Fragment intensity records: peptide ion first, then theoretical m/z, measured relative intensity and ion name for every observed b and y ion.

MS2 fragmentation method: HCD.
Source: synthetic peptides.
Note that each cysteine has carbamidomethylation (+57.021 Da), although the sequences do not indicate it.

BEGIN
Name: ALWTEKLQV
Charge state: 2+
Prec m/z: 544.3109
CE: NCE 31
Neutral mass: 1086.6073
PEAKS
118.086[0.216] [y_1+]
185.128[0.745] [b_2+]
246.145[0.137] [y_2+]
359.229[0.059] [y_3+]
371.208[0.137] [b_3+]
452.250[0.098] [y_7++]
487.324[0.294] [y_4+]
616.366[0.510] [y_5+]
717.414[1.000] [y_6+]
729.393[0.020] [b_6+]
842.477[0.157] [b_7+]
903.493[0.588] [y_7+]
970.536[0.059] [b_8+]
END

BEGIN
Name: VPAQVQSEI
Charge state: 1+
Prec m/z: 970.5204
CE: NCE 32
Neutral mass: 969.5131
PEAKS
197.128[0.150] [b_2+]
261.145[0.010] [y_2+]
268.166[0.110] [b_3+]
348.177[0.030] [y_3+]
396.224[1.000] [b_4+]
476.235[0.040] [y_4+]
495.293[0.330] [b_5+]
575.304[0.010] [y_5+]
623.351[0.150] [b_6+]
710.383[0.050] [b_7+]
839.426[0.050] [b_8+]
871.452[0.070] [y_8+]
END

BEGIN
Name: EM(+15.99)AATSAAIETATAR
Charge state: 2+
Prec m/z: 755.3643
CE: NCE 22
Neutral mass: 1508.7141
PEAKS
175.119[0.050] [y_1+]
246.156[0.080] [y_2+]
277.085[0.300] [b_2+]
347.204[0.170] [y_3+]
348.122[0.230] [b_3+]
418.241[0.150] [y_4+]
419.159[0.310] [b_4+]
519.289[0.280] [y_5+]
520.207[0.170] [b_5+]
546.288[0.030] [y_11++]
581.807[0.030] [y_12++]
607.239[0.080] [b_6+]
617.325[0.040] [y_13++]
648.331[0.700] [y_6+]
678.276[0.130] [b_7+]
690.843[0.060] [y_14++]
749.313[0.130] [b_8+]
761.415[0.640] [y_7+]
832.452[0.920] [y_8+]
862.398[0.100] [b_9+]
903.489[0.590] [y_9+]
990.521[0.990] [y_10+]
1091.569[1.000] [y_11+]
1162.606[0.310] [y_12+]
1233.643[0.490] [y_13+]
1264.573[0.020] [b_13+]
END

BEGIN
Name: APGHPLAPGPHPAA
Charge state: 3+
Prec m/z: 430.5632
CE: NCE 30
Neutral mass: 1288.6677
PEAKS
169.097[0.230] [b_2+]
226.119[0.060] [b_3+]
258.145[0.590] [y_3+]
287.161[0.370] [b_6++]
322.679[0.070] [b_7++]
323.669[0.490] [y_7++]
359.188[0.040] [y_8++]
363.178[0.220] [b_4+]
460.230[0.110] [b_5+]
492.257[0.110] [y_5+]
549.278[0.230] [y_6+]
565.299[0.060] [b_12++]
573.314[0.370] [b_6+]
609.823[0.230] [y_13++]
644.352[0.220] [b_7+]
646.331[1.000] [y_7+]
717.368[0.240] [y_8+]
798.426[0.040] [b_9+]
830.452[0.060] [y_9+]
927.505[0.370] [y_10+]
END

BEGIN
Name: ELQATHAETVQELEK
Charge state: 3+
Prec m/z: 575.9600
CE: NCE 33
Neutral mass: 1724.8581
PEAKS
147.113[0.444] [y_1+]
243.134[0.381] [b_2+]
276.155[0.381] [y_2+]
323.674[0.032] [y_5++]
371.193[0.095] [b_3+]
373.208[0.032] [y_6++]
389.239[0.365] [y_3+]
491.235[0.032] [b_9++]
518.282[0.317] [y_4+]
592.301[1.000] [y_10++]
642.825[0.476] [y_11++]
646.341[0.603] [y_5+]
678.344[0.937] [y_12++]
725.862[0.063] [b_13++]
742.373[0.333] [y_13++]
745.409[0.238] [y_6+]
790.384[0.048] [b_14++]
798.915[0.048] [y_14++]
846.457[0.349] [y_7+]
975.499[0.333] [y_8+]
1046.536[0.524] [y_9+]
1080.532[0.032] [b_10+]
1183.595[0.063] [y_10+]
1208.591[0.016] [b_11+]
1284.643[0.032] [y_11+]
END

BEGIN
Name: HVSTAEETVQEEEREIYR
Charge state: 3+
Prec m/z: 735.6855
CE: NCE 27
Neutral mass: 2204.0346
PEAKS
237.135[0.354] [b_2+]
726.360[0.021] [y_11++]
790.881[0.021] [y_12++]
855.384[0.042] [b_8+]
890.921[0.042] [y_14++]
941.445[0.083] [y_15++]
984.961[1.000] [y_16++]
1034.495[0.208] [y_17++]
END

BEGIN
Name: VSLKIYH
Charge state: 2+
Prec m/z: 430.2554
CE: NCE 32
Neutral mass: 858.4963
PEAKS
156.077[1.000] [y_1+]
187.108[0.250] [b_2+]
280.663[0.100] [y_4++]
319.140[0.750] [y_2+]
337.205[0.160] [y_5++]
380.721[0.640] [y_6++]
428.287[0.030] [b_4+]
432.224[0.420] [y_3+]
541.371[0.090] [b_5+]
560.319[0.580] [y_4+]
673.403[0.230] [y_5+]
704.434[0.020] [b_6+]
760.435[0.430] [y_6+]
END

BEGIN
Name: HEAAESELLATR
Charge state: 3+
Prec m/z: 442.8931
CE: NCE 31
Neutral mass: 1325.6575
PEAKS
175.119[0.210] [y_1+]
230.648[0.050] [y_4++]
267.109[0.260] [b_2+]
276.167[0.160] [y_2+]
287.190[0.010] [y_5++]
338.146[0.130] [b_3+]
347.204[0.880] [y_3+]
409.183[0.250] [b_4+]
460.288[1.000] [y_4+]
538.226[0.310] [b_5+]
573.372[0.460] [y_5+]
625.258[0.180] [b_6+]
702.414[0.060] [y_6+]
754.300[0.430] [b_7+]
789.446[0.040] [y_7+]
867.384[0.130] [b_8+]
END

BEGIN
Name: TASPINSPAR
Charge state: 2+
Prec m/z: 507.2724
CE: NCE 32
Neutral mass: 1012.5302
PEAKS
173.092[0.660] [b_2+]
175.119[0.060] [y_1+]
260.124[0.170] [b_3+]
329.188[0.020] [y_6++]
343.209[0.140] [y_3+]
377.714[0.970] [y_7++]
421.230[0.390] [y_8++]
430.241[0.270] [y_4+]
544.284[1.000] [y_5+]
657.368[0.370] [y_6+]
754.421[0.860] [y_7+]
841.453[0.480] [y_8+]
912.490[0.030] [y_9+]
END

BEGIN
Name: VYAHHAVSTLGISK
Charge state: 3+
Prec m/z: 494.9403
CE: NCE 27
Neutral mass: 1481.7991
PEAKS
147.113[0.050] [y_1+]
234.145[0.170] [y_2+]
263.139[0.150] [b_2+]
304.651[0.030] [b_5++]
340.169[0.160] [b_6++]
347.229[0.020] [y_3+]
389.703[0.100] [b_7++]
404.250[0.140] [y_4+]
433.219[0.030] [b_8++]
471.235[0.020] [b_4+]
483.743[0.020] [b_9++]
506.793[0.280] [y_10++]
517.334[0.070] [y_5+]
568.796[0.040] [b_11++]
575.322[0.260] [y_11++]
608.294[0.060] [b_5+]
610.841[0.800] [y_12++]
618.382[0.080] [y_6+]
679.331[0.150] [b_6+]
692.373[1.000] [y_13++]
705.414[0.330] [y_7+]
778.399[0.030] [b_7+]
804.483[0.140] [y_8+]
875.520[0.180] [y_9+]
1012.579[0.190] [y_10+]
1136.585[0.020] [b_11+]
END

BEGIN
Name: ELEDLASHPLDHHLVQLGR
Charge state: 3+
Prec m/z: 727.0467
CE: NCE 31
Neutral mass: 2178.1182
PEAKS
175.119[0.091] [y_1+]
232.140[0.051] [y_2+]
243.134[0.313] [b_2+]
345.224[0.071] [y_3+]
372.177[0.040] [b_3+]
411.751[0.374] [y_7++]
473.283[0.192] [y_4+]
480.280[0.495] [y_8++]
487.203[0.141] [b_4+]
537.794[0.051] [y_9++]
572.352[0.424] [y_5+]
594.336[0.030] [y_10++]
600.288[0.091] [b_5+]
642.862[1.000] [y_11++]
671.325[0.040] [b_6+]
685.436[0.565] [y_6+]
711.392[0.252] [y_12++]
747.852[0.030] [b_13++]
754.908[0.404] [y_13++]
758.357[0.030] [b_7+]
790.426[0.616] [y_14++]
804.394[0.010] [b_14++]
822.494[0.283] [y_7+]
846.968[0.242] [y_15++]
895.416[0.081] [b_8+]
904.482[0.333] [y_16++]
959.553[0.252] [y_8+]
969.003[0.364] [y_17++]
1074.580[0.081] [y_9+]
1187.664[0.061] [y_10+]
1220.579[0.071] [b_11+]
1284.717[0.344] [y_11+]
1357.638[0.051] [b_12+]
END